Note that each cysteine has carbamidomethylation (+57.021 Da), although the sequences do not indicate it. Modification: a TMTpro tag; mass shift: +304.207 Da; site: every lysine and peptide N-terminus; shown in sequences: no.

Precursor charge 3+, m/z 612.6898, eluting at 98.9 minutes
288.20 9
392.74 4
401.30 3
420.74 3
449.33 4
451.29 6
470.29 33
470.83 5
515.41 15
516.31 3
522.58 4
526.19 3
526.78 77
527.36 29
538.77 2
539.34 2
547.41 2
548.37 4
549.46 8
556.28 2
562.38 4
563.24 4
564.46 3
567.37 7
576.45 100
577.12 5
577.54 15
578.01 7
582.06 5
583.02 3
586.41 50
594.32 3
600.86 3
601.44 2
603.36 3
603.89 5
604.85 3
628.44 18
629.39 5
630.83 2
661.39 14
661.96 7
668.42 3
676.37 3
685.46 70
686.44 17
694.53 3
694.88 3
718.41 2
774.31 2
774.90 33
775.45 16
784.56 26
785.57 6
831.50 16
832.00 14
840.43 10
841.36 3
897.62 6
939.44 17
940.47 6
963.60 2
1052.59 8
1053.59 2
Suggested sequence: AGEYDVLVGINLLR
Assignment confidence: confident
Mods: only the fixed ones
Chemical formula: C77[13C]7H139N19[15N]2O24
Error: -0.1 ppm
Cleavages seen: 10 of 13
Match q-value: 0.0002
From protein: UvrABC system protein B (uvrB, A0ABY3WVB4)
Species: Streptomyces formicae
Neutral mass: 1835.048 Da
Ions assigned:
288.20 9 y2
392.74 4 y7(2+)
401.30 3 y3
420.74 3 ?
449.33 4 y8(2+)
451.29 6 ?
470.29 33 b6(2+)
470.83 5 ?
515.41 15 y4
516.31 3 y4 iso1
522.58 4 ?
526.19 3 ?
526.78 77 b7(2+)
527.36 29 ?
538.77 2 ?
539.34 2 ?
547.41 2 ?
548.37 4 ?
549.46 8 ?
556.28 2 ?
562.38 4 b3
563.24 4 ?
564.46 3 ?
567.37 7 ?
576.45 100 b8(2+)
577.12 5 ?
577.54 15 ?
578.01 7 ?
582.06 5 ?
583.02 3 ?
586.41 50 ?
594.32 3 ?
600.86 3 ?
601.44 2 ?
603.36 3 ?
603.89 5 ?
604.85 3 ?
628.44 18 y5
629.39 5 y5 iso1
630.83 2 ?
661.39 14 b10(2+)
661.96 7 ?
668.42 3 y6-NH3
676.37 3 ?
685.46 70 y6
686.44 17 y6 iso1
694.53 3 ?
694.88 3 ?
718.41 2 b11(2+)
774.31 2 ?
774.90 33 b12(2+)
775.45 16 ?
784.56 26 y7
785.57 6 y7 iso1
831.50 16 b13(2+)
832.00 14 ?
840.43 10 b5
841.36 3 b5 iso1
897.62 6 y8
939.44 17 b6
940.47 6 b6 iso1
963.60 2 ?
1052.59 8 b7
1053.59 2 b7 iso1

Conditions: Organism: Streptomyces formicae. The sample: material: whole-cell biomass; medium: SFM agar; time: 5 days growth. Proteins were cut into peptides with trypsin. Instrument: Orbitrap Eclipse (fragmentation by CID). The fragment scans are low resolution (about ±0.5 m/z).